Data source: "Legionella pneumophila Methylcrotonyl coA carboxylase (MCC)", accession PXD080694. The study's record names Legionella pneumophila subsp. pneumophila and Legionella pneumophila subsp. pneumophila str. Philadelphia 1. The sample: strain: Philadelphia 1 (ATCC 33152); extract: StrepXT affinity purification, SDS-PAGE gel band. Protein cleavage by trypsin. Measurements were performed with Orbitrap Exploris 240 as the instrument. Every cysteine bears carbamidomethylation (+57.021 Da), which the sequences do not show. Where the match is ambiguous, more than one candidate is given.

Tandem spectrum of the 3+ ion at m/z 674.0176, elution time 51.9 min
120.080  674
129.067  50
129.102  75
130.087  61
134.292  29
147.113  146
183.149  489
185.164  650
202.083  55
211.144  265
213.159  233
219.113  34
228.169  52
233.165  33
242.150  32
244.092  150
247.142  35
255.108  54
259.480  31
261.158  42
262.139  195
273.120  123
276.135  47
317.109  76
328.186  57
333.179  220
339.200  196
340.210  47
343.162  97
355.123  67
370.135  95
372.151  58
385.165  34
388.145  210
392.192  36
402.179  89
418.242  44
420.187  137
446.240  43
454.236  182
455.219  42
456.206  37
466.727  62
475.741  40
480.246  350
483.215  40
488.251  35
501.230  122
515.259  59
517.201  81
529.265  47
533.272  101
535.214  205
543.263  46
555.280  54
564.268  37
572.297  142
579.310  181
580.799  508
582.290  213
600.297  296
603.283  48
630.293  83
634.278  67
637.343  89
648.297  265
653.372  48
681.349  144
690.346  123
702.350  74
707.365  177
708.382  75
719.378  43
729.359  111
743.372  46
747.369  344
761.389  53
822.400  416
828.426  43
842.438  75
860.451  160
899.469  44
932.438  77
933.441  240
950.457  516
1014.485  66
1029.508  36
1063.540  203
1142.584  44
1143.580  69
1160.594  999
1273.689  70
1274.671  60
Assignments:
* 147.113 = y(1) +K
* 262.139 = y(2) +D
* 333.179 = y(3) +A
* 480.246 = y(4) +F
* 579.310 = y(5) +V
* 707.365 = y(6) +Q
* 822.400 = y(7) +D
* 950.457 = y(8) +Q
* 1063.540 = y(9) +L
* 1160.594 = y(10) +P
* 580.799 = y(10)++
* 1273.689 = y(11) +L
* 637.343 = y(11)++
* 213.159 = b(2) +LV
* 328.186 = b(3) +D
* 529.265 = b(6) +SGG
* 600.297 = b(7) +A
* 747.369 = b(8) +F
* 860.451 = b(9) +L
* 129.102 = y(1)-H2O
* 130.087 = y(1)-NH3
* 690.346 = y(6)-NH3
* 932.438 = y(8)-H2O
* 933.441 = y(8)-NH3
* 466.727 = y(8)-H2O++
* 1142.584 = y(10)-H2O
* 1143.580 = y(10)-NH3
* 454.236 = b(5)-H2O
* 582.290 = b(7)-H2O
* 729.359 = b(8)-H2O
* 842.438 = b(9)-H2O
* 185.164 = a(2)
* 129.067 = int GA
* 183.149 = int LP-CO
* 202.083 = int SGG
* 211.144 = int LP
* 219.113 = int AF
* 233.165 = int FL-CO
* 242.150 = int LQ
* 244.092 = int QD
* 247.142 = int VF
* 261.158 = int FL
* 273.120 = int SGGA
* 276.135 = int GAF
* 317.109 = int DSGG
* 339.200 = int PLQ
* 343.162 = int DQV
* 372.151 = int QDQ
* 446.240 = int QVFA
* 120.080 = Imm-F
Call: LVDSGGAFLPLQDQVFADK
Chance of being right: 0.99
Mods: none
Calculated monoisotopic mass: 2019.0313 Da
Error: -0.2 ppm
Intensity explained: 75%
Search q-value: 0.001
Protein: Propionyl CoA carboxylase beta subunit (lpg1827, Q5ZUH1)
Protein positions: 142-160
Organism: Legionella pneumophila
Neutral mass: 2019.031 Da
Termini: one end was not made by the enzyme
Stretches of unproven order: L1-V2, S4-G6